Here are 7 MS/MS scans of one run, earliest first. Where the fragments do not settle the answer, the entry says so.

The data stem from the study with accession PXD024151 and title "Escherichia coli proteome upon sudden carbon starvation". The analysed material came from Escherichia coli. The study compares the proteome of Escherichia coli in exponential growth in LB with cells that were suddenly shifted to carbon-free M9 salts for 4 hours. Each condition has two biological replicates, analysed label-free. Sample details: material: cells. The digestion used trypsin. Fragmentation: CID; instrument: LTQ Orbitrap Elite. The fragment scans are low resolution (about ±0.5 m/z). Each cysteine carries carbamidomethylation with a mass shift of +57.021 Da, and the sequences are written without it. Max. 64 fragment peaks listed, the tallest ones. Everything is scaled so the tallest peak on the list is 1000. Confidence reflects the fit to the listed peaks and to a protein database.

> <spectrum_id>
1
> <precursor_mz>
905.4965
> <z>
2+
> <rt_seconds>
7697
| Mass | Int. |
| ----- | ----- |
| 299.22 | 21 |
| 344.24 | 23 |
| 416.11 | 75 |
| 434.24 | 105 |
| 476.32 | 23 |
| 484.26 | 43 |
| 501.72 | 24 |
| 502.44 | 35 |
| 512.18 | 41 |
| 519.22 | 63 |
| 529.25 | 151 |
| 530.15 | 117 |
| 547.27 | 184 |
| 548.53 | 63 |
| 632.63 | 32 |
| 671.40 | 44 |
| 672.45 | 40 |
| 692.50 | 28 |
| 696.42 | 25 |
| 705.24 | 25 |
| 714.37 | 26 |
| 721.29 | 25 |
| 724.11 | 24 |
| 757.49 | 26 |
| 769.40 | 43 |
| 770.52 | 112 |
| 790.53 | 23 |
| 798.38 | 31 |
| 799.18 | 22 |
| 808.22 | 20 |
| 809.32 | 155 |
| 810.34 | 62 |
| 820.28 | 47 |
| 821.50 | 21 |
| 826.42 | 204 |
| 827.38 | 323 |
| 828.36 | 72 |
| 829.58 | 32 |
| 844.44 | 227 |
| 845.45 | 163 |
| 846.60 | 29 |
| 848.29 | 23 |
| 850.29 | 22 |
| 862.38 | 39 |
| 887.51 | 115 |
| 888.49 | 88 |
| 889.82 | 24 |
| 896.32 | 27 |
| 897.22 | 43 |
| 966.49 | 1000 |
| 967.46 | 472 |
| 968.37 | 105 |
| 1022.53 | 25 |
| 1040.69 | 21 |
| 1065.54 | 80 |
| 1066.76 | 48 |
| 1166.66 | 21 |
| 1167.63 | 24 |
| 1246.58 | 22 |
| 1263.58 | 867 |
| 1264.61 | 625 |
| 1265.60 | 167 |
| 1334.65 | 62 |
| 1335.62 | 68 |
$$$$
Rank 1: ITFNAPTVPVVN(-nh3)NVDVK
Est. probability: 35%
Lower-ranked matches: ITFNAPTVPVVNN(-nh3)VDVK (35%)
Peak labels (best match): 671.40 = y6 | 770.52 = y7 | 966.49 = y9 | 1065.54 = y10 | 1166.66 = y11 | 1263.58 = y12 | 1334.65 = y13 | 798.38 = y15++ | 476.32 = b4 | 547.27 = b5 | 844.44 = b8 | 1040.69 = b10 | 1246.58 = y12-NH3 | 529.25 = b5-H2O | 826.42 = b8-H2O | 827.38 = b8-NH3 | 1022.53 = b10-H2O | 519.22 = a5 | 828.36 = b8-NH3 isotope | 967.46 = y9 isotope | 1264.61 = y12 isotope

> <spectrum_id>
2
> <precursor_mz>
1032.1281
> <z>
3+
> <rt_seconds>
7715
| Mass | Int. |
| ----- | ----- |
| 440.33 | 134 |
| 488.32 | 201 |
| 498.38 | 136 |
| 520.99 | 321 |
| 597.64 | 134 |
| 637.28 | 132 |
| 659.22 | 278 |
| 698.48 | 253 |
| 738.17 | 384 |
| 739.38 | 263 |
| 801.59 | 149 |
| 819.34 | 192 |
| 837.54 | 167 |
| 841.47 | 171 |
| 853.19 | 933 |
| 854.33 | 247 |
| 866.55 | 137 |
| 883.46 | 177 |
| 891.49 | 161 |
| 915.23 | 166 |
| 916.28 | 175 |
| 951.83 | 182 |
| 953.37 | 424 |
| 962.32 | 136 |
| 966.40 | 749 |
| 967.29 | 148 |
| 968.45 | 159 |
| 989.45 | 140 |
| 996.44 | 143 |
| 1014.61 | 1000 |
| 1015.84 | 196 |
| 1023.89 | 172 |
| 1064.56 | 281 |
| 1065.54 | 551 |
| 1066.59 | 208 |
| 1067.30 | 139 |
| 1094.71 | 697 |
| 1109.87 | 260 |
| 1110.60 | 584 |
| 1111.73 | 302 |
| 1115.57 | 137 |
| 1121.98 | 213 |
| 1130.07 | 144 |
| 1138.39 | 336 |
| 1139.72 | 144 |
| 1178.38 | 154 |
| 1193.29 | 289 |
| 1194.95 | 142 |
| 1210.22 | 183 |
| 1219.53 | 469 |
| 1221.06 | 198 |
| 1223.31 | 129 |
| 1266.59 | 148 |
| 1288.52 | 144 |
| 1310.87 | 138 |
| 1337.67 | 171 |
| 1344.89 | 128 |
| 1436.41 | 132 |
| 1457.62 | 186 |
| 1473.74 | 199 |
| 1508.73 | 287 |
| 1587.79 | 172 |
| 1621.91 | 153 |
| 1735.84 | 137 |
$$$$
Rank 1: TSAVNWCPNDQTVLANEQVIDGCCWR selected as M+1
Est. probability: 50%
Lower-ranked matches: TSAVNWCPNDQTVLAN(deam)EQVIDGCCWR (25%); TSAVNWCPN(deam)DQTVLANEQVIDGCCWR (5%)
Peak labels (best match): 520.99 = y3 | 738.17 = y5 | 853.19 = y6 | 966.40 = y7 | 1065.54 = y8 | 1193.29 = y9 | 1436.41 = y11 | 1138.39 = y19++ | 1310.87 = y21++ | 659.22 = b6 | 819.34 = b7 | 916.28 = b8 | 1473.74 = b13 | 1014.61 = b18++ | 1064.56 = b19++ | 1178.38 = b21++ | 854.33 = y6 isotope | 967.29 = y7 isotope | 1066.59 = y8 isotope

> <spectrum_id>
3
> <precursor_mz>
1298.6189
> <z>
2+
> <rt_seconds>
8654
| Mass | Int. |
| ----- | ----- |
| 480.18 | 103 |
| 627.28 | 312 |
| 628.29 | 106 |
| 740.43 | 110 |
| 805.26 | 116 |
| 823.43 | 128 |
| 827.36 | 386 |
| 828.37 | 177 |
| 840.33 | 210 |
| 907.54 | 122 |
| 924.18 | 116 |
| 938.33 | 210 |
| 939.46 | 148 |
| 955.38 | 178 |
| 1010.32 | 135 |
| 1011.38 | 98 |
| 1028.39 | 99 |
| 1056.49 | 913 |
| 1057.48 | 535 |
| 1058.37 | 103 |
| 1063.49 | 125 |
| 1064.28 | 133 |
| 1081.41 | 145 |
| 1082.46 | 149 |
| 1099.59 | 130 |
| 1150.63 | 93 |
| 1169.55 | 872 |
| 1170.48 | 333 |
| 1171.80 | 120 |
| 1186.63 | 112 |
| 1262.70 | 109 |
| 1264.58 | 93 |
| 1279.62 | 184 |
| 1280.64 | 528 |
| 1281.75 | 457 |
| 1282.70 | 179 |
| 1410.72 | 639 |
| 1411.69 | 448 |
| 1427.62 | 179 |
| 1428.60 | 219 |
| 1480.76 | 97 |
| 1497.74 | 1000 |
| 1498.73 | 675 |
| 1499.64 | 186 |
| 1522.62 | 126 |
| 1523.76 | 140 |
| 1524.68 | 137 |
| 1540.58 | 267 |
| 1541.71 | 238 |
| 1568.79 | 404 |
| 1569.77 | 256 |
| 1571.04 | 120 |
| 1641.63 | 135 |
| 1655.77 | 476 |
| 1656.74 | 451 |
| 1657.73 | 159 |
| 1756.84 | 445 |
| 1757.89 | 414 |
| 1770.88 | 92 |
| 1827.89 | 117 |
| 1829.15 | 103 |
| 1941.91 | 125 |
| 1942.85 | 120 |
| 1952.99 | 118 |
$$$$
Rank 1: DANGIN(-nh3)SNATSASLQLTQSIFDMSK
Est. probability: 50%
Lower-ranked matches: DANGINSN(-nh3)ATSASLQLTQSIFDMSK (10%); DAN(-nh3)GINSNATSASLQLTQSIFDMSK (10%)
Peak labels (best match): 480.18 = y4 | 627.28 = y5 | 740.43 = y6 | 827.36 = y7 | 955.38 = y8 | 1056.49 = y9 | 1169.55 = y10 | 1410.72 = y12 | 1497.74 = y13 | 1568.79 = y14 | 1655.77 = y15 | 1756.84 = y16 | 1827.89 = y17 | 1941.91 = y18 | 1063.49 = y20++ | 840.33 = b9 | 1028.39 = b11 | 1427.62 = b15 | 1540.58 = b16 | 1641.63 = b17 | 938.33 = y8-NH3 | 1279.62 = y11-H2O | 1280.64 = y11-NH3 | 1480.76 = y13-NH3 | 823.43 = b9-NH3 | 1010.32 = b11-H2O | 1081.41 = b12-H2O | 1082.46 = b12-NH3 | 1522.62 = b16-H2O | 1523.76 = b16-NH3 | 1952.99 = b20-NH3 | 628.29 = y5 isotope | 828.37 = y7 isotope | 939.46 = y8-NH3 isotope | 1057.48 = y9 isotope | 1170.48 = y10 isotope | 1281.75 = y11-NH3 isotope | 1411.69 = y12 isotope | 1498.73 = y13 isotope | 1524.68 = b16-NH3 isotope | 1541.71 = b16 isotope | 1569.77 = y14 isotope | 1656.74 = y15 isotope | 1757.89 = y16 isotope | 1942.85 = y18 isotope

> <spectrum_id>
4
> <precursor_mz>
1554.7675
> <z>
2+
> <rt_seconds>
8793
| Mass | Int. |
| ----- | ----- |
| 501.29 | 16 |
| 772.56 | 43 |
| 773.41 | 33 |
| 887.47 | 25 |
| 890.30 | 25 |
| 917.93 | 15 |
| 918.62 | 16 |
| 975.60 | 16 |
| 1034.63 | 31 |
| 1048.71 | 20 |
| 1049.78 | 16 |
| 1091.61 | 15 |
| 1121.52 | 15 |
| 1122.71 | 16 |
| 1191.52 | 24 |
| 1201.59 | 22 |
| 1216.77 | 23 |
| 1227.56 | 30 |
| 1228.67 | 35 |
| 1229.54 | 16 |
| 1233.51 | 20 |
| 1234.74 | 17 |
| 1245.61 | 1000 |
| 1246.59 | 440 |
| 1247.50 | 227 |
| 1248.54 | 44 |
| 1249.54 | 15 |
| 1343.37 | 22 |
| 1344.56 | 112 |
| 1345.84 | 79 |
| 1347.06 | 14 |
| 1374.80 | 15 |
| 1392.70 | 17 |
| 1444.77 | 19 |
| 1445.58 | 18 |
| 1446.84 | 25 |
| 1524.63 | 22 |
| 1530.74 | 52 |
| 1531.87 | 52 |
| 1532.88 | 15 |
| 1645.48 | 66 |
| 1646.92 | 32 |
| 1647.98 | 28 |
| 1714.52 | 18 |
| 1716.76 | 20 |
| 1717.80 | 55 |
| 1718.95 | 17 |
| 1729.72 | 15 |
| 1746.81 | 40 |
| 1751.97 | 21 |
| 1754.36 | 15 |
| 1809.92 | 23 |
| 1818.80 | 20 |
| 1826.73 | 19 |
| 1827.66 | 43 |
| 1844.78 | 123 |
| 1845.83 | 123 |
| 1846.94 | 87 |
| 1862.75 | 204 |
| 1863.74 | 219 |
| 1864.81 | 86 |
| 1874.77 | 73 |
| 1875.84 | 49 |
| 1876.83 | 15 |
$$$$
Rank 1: YSELLLSELGQGTADWVPN(deam)FDGTLQEPK
Est. probability: 35%
Lower-ranked matches: YSELLLSELGQ(deam)GTADWVPNFDGTLQEPK (30%); YSELLLSELGQGTADWVPNFDGTLQEPK selected as M+1 (15%)
Peak labels (best match): 772.56 = y7 | 887.47 = y8 | 1034.63 = y9 | 1345.84 = y12 | 1646.92 = y14 | 1717.80 = y15 | 1818.80 = y16 | 1048.71 = b9 | 1862.75 = b17 | 1228.67 = y11-H2O | 1216.77 = b11-NH3 | 1746.81 = b16-NH3 | 1844.78 = b17-H2O | 1049.78 = b9 isotope | 1229.54 = y11-H2O isotope | 1647.98 = y14 isotope | 1718.95 = y15 isotope | 1845.83 = b17-H2O isotope | 1863.74 = b17 isotope

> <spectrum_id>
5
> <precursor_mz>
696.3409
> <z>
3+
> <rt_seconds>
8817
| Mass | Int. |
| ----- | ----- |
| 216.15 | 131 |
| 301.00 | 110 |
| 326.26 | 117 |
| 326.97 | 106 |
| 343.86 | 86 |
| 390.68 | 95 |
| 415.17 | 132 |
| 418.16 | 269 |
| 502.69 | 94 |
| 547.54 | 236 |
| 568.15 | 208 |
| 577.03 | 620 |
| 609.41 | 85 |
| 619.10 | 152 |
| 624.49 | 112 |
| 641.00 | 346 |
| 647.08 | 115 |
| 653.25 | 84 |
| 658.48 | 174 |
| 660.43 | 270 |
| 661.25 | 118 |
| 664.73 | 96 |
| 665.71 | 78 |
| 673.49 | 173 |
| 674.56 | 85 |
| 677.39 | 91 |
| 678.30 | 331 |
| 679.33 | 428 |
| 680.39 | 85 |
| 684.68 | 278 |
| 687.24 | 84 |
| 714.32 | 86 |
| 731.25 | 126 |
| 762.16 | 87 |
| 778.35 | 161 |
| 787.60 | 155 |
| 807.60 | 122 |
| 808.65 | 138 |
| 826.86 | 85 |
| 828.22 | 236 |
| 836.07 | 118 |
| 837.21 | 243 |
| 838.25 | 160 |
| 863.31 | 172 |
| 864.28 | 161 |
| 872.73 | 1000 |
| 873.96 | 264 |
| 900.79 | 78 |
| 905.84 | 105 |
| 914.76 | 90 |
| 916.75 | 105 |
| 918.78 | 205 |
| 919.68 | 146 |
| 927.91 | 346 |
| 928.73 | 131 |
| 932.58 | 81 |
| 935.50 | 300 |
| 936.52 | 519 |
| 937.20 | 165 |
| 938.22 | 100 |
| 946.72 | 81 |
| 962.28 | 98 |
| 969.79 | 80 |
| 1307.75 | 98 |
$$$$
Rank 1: NTQAVLDGSLDQFIEASLK plus a calcium ion in place of two protons (+37.947 Da), site not determined
Est. probability: 90%
Protein: Peptide chain release factor 2 (prfB, P66024) | Organism: Escherichia coli
Peak labels: 418.16 = y4 | 547.54 = y5 | 660.43 = y6 | 807.60 = y7 | 935.50 = y8 | 1307.75 = y12 | 731.25 = y13++ | 787.60 = y14++ | 872.73 = y16++ | 936.52 = y17++ | 216.15 = b2 | 415.17 = b4 | 577.03 = b11++ | 641.00 = b12++ | 714.32 = b13++ | 914.76 = b17++ | 609.41 = b6-H2O | 837.21 = b8 or y15++ | 661.25 = y6 isotope

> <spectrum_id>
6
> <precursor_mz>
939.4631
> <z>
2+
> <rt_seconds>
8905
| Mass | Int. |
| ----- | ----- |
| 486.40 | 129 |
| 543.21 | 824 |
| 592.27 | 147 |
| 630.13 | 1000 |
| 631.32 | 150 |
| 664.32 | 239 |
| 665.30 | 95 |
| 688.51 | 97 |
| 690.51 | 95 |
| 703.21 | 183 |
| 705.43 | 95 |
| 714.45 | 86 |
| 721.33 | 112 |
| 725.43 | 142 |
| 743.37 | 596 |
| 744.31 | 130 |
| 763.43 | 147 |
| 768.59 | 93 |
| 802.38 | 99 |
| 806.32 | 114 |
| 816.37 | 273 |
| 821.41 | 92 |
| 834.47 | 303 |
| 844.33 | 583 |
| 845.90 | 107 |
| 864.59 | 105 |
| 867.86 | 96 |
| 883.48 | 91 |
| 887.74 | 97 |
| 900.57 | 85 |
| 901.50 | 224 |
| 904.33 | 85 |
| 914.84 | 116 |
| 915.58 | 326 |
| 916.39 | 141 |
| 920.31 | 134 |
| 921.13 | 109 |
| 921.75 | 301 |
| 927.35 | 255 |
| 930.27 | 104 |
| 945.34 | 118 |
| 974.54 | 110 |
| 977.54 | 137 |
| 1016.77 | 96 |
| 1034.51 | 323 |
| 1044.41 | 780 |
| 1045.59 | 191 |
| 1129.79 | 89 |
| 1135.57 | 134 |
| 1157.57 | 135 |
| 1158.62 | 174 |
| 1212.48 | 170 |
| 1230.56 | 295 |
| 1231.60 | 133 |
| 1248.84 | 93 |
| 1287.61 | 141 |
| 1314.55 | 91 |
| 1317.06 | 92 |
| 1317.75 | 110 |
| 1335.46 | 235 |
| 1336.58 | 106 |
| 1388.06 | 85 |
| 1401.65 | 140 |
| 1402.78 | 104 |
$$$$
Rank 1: TFDLDELVTTLSGGN(-nh3)GAGK
Est. probability: 70%
Peak labels: 543.21 = y7 | 630.13 = y8 | 743.37 = y9 | 844.33 = y10 | 945.34 = y11 | 1044.41 = y12 | 1157.57 = y13 | 1401.65 = y15 | 592.27 = b5 | 721.33 = b6 | 834.47 = b7 | 1034.51 = b9 | 1135.57 = b10 | 1335.46 = b12 | 703.21 = b6-H2O | 816.37 = b7-H2O | 915.58 = b8-H2O | 1230.56 = b11-H2O | 930.27 = prec-H2O++ | 631.32 = y8 isotope | 744.31 = y9 isotope | 916.39 = b8-H2O isotope | 1045.59 = y12 isotope | 1231.60 = b11-H2O isotope | 1336.58 = b12 isotope | 1402.78 = y15 isotope

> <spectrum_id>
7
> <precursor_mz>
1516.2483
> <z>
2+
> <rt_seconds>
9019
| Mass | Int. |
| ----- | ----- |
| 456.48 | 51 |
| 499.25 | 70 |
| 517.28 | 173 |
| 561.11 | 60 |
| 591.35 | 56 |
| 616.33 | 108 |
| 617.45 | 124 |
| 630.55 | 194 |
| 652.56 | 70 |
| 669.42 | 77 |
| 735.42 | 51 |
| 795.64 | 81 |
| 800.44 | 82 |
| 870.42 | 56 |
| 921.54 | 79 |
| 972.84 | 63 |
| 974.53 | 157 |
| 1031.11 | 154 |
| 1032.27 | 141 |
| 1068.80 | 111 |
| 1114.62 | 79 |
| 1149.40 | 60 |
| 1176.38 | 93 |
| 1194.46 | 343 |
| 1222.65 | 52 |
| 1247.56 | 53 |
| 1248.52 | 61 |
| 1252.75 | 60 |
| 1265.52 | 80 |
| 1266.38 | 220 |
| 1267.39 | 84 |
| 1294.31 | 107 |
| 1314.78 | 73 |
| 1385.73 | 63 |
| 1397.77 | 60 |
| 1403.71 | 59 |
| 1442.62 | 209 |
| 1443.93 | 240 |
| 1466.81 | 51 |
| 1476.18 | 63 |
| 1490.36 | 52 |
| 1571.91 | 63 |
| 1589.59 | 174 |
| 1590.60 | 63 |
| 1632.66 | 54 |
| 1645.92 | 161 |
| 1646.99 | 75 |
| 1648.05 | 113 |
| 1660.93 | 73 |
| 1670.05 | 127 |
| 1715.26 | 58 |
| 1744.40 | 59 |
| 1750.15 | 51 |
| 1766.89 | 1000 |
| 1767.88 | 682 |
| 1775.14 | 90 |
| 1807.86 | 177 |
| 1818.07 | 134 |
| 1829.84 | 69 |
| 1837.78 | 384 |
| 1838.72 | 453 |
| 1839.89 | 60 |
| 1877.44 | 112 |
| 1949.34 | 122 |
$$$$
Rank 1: (+26)-GM(ox)NTAVGDEGGYAPNLGSNAEALAVIAEAVK
Est. probability: 35%
Peak labels: 630.55 = y6 | 800.44 = y8 | 1385.73 = y14 | 1442.62 = y15 | 1670.05 = y17 | 1766.89 = y18 | 1837.78 = y19 | 616.33 = b6 | 974.53 = b10 | 1031.11 = b11 | 1194.46 = b12 | 1265.52 = b13 | 1589.59 = b16 | 1176.38 = b12-H2O | 1247.56 = b13-H2O | 1248.52 = b13-NH3 | 1829.84 = b19-H2O | 517.28 = y5 or b5 | 1590.60 = b16 isotope | 1767.88 = y18 isotope | 1838.72 = y19 isotope